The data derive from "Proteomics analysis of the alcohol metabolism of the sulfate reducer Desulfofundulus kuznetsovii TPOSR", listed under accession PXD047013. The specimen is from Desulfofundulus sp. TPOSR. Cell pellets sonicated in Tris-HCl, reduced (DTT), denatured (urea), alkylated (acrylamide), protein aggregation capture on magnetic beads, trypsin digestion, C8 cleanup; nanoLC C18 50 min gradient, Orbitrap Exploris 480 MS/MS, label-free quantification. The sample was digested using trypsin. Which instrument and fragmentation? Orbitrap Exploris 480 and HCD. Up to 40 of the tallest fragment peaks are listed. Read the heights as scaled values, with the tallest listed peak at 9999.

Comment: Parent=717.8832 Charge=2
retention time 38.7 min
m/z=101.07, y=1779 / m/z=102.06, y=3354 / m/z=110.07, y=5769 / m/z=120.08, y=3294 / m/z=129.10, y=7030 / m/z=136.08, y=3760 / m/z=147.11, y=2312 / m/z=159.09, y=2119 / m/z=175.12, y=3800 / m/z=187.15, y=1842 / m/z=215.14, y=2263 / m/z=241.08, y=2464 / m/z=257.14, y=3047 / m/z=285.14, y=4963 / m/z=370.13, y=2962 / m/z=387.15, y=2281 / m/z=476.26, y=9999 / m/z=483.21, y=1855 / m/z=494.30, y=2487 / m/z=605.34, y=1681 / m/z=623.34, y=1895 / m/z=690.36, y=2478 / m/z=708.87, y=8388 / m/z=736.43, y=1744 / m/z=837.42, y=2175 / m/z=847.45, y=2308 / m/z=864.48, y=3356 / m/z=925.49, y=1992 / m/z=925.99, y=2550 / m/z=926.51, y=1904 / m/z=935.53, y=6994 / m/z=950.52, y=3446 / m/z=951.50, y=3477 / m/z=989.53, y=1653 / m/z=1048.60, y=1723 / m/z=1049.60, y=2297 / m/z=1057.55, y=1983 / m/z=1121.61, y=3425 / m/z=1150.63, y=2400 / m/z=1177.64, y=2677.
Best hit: QEELAQLEAYLK (prob. 99%)
Monoisotopic mass: 1433.7402 Da | Error: +8.1 ppm | Explained intensity: 48% | Observed mass: 1433.752 Da | Residues the ladder does not order: Q1-E2, A9-L11
Identified fragments:
m/z=101.07, y=1779, ann=a1 / m/z=102.06, y=3354, ann=immonium E / m/z=110.07, y=5769, ann=unknown / m/z=120.08, y=3294, ann=unknown / m/z=129.10, y=7030, ann=y1-H2O / m/z=136.08, y=3760, ann=immonium Y / m/z=147.11, y=2312, ann=y1 / m/z=159.09, y=2119, ann=unknown / m/z=175.12, y=3800, ann=unknown / m/z=187.15, y=1842, ann=unknown / m/z=215.14, y=2263, ann=unknown / m/z=241.08, y=2464, ann=b2-NH3 / m/z=257.14, y=3047, ann=unknown / m/z=285.14, y=4963, ann=unknown / m/z=370.13, y=2962, ann=b3-NH3 / m/z=387.15, y=2281, ann=b3 / m/z=476.26, y=9999, ann=unknown / m/z=483.21, y=1855, ann=b4-NH3 / m/z=494.30, y=2487, ann=y4 / m/z=605.34, y=1681, ann=y5-H2O / m/z=623.34, y=1895, ann=y5 / m/z=690.36, y=2478, ann=unknown / m/z=708.87, y=8388, ann=precursor-H2O²⁺ / m/z=736.43, y=1744, ann=y6 / m/z=837.42, y=2175, ann=unknown / m/z=847.45, y=2308, ann=y7-NH3 / m/z=864.48, y=3356, ann=y7 / m/z=925.49, y=1992, ann=unknown / m/z=925.99, y=2550, ann=unknown / m/z=926.51, y=1904, ann=unknown / m/z=935.53, y=6994, ann=y8 / m/z=950.52, y=3446, ann=unknown / m/z=951.50, y=3477, ann=unknown / m/z=989.53, y=1653, ann=unknown / m/z=1048.60, y=1723, ann=y9 / m/z=1049.60, y=2297, ann=unknown / m/z=1057.55, y=1983, ann=unknown / m/z=1121.61, y=3425, ann=unknown / m/z=1150.63, y=2400, ann=unknown / m/z=1177.64, y=2677, ann=y10.